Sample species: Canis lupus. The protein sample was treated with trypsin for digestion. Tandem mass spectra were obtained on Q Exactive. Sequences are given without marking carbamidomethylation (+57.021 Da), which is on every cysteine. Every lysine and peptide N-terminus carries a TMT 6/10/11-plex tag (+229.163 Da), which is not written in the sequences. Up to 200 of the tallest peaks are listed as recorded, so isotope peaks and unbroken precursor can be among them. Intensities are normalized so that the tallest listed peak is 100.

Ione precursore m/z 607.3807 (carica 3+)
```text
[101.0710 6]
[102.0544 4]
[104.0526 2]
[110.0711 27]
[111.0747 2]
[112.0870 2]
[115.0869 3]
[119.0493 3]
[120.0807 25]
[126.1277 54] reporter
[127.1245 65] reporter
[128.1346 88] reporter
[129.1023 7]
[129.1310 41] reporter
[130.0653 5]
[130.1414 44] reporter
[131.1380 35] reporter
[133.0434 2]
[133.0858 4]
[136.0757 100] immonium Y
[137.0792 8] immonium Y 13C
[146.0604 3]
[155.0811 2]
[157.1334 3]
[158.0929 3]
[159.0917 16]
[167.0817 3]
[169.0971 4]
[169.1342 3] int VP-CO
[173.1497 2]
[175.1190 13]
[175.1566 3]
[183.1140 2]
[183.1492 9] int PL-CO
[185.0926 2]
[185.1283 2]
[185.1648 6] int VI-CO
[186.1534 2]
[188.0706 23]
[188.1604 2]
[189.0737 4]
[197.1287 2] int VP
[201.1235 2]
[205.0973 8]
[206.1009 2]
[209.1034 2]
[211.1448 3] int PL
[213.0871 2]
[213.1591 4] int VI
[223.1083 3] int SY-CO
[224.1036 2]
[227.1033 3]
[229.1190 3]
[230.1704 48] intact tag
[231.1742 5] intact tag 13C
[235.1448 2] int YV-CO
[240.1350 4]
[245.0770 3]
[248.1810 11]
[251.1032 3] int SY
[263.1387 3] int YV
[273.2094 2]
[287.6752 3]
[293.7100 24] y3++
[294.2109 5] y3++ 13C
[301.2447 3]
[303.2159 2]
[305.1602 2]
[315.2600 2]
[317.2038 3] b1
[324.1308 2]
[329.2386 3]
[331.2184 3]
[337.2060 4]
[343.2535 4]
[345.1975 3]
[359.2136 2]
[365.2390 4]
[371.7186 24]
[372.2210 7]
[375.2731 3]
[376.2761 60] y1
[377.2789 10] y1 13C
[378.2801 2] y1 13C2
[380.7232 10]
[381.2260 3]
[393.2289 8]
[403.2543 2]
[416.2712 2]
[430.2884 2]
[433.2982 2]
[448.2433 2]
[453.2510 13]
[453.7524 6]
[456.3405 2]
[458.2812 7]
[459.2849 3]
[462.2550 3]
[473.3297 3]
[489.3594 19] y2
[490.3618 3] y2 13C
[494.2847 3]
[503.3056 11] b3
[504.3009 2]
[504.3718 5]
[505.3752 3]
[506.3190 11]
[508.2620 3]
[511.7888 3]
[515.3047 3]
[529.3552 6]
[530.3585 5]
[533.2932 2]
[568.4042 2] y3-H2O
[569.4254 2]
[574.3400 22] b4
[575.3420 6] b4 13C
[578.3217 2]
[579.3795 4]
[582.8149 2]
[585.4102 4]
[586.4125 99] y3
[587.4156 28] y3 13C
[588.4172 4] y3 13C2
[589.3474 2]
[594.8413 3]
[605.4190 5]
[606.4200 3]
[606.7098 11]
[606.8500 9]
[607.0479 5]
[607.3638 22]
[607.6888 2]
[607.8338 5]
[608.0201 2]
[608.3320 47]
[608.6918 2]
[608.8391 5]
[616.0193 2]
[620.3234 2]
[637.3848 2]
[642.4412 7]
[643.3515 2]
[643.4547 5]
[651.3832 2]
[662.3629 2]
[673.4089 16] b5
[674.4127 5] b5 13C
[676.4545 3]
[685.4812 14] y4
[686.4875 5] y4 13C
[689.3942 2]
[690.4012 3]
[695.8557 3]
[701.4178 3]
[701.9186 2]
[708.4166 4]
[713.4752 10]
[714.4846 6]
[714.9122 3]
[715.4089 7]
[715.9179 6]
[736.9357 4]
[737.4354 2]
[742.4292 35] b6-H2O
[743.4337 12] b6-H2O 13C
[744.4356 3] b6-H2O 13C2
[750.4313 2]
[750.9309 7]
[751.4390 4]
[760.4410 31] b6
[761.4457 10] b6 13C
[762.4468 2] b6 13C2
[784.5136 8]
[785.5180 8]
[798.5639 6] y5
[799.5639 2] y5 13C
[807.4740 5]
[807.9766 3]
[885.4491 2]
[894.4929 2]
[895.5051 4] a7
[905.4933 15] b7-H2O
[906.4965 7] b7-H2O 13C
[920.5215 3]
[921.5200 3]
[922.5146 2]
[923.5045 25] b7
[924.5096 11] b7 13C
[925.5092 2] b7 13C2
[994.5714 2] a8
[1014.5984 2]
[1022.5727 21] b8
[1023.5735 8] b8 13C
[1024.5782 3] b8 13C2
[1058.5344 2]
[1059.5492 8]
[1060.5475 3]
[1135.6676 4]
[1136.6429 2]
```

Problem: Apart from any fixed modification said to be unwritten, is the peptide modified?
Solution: None to report.

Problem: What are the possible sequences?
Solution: SSVAVSYVIVPLK (99%)

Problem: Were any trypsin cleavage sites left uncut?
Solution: No missed sites.

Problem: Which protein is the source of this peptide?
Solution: Complement C3 (C3, A0A8C0NYP3), residues 942 to 954.

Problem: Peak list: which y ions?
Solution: y1, y2, y3, y4 and y5.

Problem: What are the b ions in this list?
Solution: b1, b3, b4, b5, b6, b7 and b8.